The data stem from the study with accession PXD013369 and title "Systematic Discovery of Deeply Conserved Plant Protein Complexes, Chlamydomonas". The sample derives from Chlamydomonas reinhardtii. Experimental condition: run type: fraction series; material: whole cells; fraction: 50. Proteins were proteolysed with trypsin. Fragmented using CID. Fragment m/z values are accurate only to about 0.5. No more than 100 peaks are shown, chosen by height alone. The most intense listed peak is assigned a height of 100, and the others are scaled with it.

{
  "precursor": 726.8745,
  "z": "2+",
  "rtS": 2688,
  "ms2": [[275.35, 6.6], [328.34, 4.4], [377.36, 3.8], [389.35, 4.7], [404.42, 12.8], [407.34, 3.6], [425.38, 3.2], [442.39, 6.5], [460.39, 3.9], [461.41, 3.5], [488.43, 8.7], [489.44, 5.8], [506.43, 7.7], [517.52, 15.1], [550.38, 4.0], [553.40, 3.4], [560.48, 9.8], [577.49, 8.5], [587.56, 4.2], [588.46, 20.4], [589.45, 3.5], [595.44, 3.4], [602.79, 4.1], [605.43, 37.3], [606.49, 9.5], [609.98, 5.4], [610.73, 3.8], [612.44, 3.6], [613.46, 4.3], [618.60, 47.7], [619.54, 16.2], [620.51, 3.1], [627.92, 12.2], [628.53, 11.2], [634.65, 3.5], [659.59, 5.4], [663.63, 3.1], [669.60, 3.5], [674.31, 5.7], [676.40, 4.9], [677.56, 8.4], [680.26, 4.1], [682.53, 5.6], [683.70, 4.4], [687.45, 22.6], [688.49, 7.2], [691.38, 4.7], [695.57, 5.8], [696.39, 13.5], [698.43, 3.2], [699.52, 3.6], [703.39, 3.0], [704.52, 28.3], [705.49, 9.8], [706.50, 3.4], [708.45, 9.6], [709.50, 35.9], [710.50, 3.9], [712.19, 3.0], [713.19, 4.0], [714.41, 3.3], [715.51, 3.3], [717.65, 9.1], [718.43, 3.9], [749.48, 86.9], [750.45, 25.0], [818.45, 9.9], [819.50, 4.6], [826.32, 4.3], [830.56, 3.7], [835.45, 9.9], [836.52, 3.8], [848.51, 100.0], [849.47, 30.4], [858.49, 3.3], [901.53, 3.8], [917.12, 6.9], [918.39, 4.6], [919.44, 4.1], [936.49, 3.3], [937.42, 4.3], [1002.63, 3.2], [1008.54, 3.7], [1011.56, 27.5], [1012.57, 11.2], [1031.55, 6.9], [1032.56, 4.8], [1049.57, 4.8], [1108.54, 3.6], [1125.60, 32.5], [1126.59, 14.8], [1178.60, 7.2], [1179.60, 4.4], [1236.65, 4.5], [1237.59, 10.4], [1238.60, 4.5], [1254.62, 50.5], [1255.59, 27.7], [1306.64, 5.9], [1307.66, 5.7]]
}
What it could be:
1. VVENYVMTIEGAK: almost certain
Formula: C64H105N15O21S
Intensity explained: 72%
From protein: Flagellar associated protein (CHLRE_12g544450v5, A0A2K3D6N5)
Residues: 320-332
Organism: Chlamydomonas reinhardtii
Stretches of unproven order: G11-A12
Marked peaks: 848.51 y8, 749.48 y7, 1254.62 y11, 618.60 y6, 605.43 b5, 1125.60 y10, 849.47 y8 isotope, 704.52 b6, 1255.59 y11 isotope, 1011.56 y9, 750.45 y7 isotope, 687.45 b6-17, 588.46 b5-17, 619.54 y6 isotope, 517.52 y5, 1126.59 y10 isotope, 404.42 y4, 627.92 y11^2, 1012.57 y9 isotope, 1237.59 y11-17, 818.45 b7-17, 835.45 b7, 705.49 b6 isotope, 606.49 b5 isotope, 577.49 a5, 677.56 y12^2, 688.49 b6-17 isotope, 1178.60 b10, 1031.55 b9-18, 275.35 y3, 442.39 b4, 1306.64 b12, 1307.66 b12 isotope, 1049.57 b9, 819.50 b7-17 isotope, 1238.60 y11-17 isotope, 1236.65 y11-18, 328.34 b3, 1179.60 b10 isotope, 836.52 b7 isotope, 830.56 y8-18, 589.45 b5-17 isotope, 936.49 b8, 425.38 b4-17